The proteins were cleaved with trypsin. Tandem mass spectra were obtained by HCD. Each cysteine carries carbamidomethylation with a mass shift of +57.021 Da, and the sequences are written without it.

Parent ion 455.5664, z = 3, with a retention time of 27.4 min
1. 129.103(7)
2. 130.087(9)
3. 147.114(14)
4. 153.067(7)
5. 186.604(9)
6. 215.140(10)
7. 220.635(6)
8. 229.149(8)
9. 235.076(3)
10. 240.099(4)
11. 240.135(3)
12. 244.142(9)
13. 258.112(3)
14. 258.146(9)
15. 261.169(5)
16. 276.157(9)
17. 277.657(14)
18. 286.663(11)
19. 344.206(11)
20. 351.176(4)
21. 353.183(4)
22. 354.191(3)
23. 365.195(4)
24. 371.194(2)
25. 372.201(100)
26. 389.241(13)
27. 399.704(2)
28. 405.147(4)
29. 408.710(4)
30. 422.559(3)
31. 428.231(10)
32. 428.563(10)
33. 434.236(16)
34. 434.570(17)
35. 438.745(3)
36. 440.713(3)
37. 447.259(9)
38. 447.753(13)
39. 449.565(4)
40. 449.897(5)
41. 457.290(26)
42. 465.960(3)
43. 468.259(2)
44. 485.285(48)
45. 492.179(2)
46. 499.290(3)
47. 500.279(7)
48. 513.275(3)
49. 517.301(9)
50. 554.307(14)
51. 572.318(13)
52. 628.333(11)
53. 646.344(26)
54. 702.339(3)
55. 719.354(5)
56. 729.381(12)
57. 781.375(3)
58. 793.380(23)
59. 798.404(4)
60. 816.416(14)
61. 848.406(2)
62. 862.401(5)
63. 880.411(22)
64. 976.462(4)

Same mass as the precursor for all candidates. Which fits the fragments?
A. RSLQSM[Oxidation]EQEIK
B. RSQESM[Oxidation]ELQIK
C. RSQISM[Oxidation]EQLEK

C, namely RSQISM[Oxidation]EQLEK.

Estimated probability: 0.99
Peak labels:
372.201  b3
485.285  b4
457.290  a4
646.344  y5
793.380  y6
880.411  y7
434.570  precursor-CH4SO^3 iso1
434.236  precursor-CH4SO^3
147.114  y1
554.307  b5-H2O
277.657  b5-H2O^2
816.416  y7-CH4SO
572.318  b5
389.241  y3
729.381  y6-CH4SO
286.663  b5^2
628.333  y5-H2O
344.206  a3
130.087  y1-NH3
244.142  b2
517.301  y4
186.604  b3^2
258.146  y2-H2O
276.157  y2
500.279  y4-NH3
129.103  y1-H2O
719.354  b6
449.897  precursor-NH3^3
862.401  y7-H2O
353.183  internal EQL-H2O
351.176  b6-H2O^2
976.462  b8
408.710  y7-CH4SO^2
240.099  internal EQ-H2O
449.565  precursor-H2O^3
405.147  internal M[Oxidation]EQ
258.112  internal EQ
499.290  y4-H2O
235.076  internal SM[Oxidation]
440.713  y7^2
354.191  b3-H2O
492.179  internal SM[Oxidation]EQ
371.194  internal EQL
468.259  b4-NH3